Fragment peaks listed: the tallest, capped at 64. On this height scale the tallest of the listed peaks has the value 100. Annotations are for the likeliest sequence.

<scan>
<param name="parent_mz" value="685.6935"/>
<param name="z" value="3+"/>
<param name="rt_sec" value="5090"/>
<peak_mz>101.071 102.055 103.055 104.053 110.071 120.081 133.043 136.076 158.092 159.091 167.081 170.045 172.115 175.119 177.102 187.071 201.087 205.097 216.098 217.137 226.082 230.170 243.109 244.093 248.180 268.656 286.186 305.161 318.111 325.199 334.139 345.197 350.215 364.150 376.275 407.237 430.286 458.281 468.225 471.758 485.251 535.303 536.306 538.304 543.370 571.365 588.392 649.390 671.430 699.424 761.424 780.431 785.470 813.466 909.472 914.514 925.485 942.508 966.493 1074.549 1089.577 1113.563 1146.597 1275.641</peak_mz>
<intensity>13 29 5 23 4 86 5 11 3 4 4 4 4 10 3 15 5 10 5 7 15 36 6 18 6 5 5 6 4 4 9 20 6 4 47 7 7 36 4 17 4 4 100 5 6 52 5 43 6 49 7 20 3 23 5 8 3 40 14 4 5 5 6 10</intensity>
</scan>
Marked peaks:
* 101.071 = Q immonium
* 102.055 = E immonium
* 104.053 = M immonium
* 120.081 = F immonium
* 133.043 = C(cam) immonium
* 177.102 = internal FG-CO
* 187.071 = internal GE
* 205.097 = internal FG
* 216.098 = internal NE-CO
* 226.082 = internal NE-H2O
* 230.170 = intact tag
* 243.109 = internal QN
* 244.093 = internal NE
* 268.656 = y2^2
* 318.111 = internal GEM
* 325.199 = y3^2
* 334.139 = internal EFG
* 345.197 = b1
* 376.275 = y1
* 430.286 = a2
* 458.281 = b2
* 536.306 = y2
* 543.370 = a3
* 571.365 = b3
* 649.390 = y3
* 671.430 = a4
* 699.424 = b4
* 780.431 = y4
* 785.470 = a5
* 813.466 = b5
* 909.472 = y5
* 914.514 = a6
* 925.485 = b6-NH3
* 942.508 = b6
* 966.493 = y6
* 1089.577 = b7
* 1113.563 = y7
* 1146.597 = b8
* 1275.641 = b9
Assignment: (+229.16)-DLLQNEFGEMLC(+57.02)K(+229.16)
Posterior probability: 99%
Modifications: a TMT 6/10/11-plex tag on the N-terminus, carbamidomethylation on C12 and a TMT 6/10/11-plex tag on K13; Calculated mass: 2054.0582 Da; Error: +0.2 ppm; Intensity explained: 85%; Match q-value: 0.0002; Observed mass: 2054.059 Da

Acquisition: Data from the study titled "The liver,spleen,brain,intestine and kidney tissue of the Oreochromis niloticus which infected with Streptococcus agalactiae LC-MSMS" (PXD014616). Biological source: Oreochromis niloticus niloticus. Sample details: fraction: 10. The proteins underwent trypsin digestion. Instrument: Q Exactive, HCD.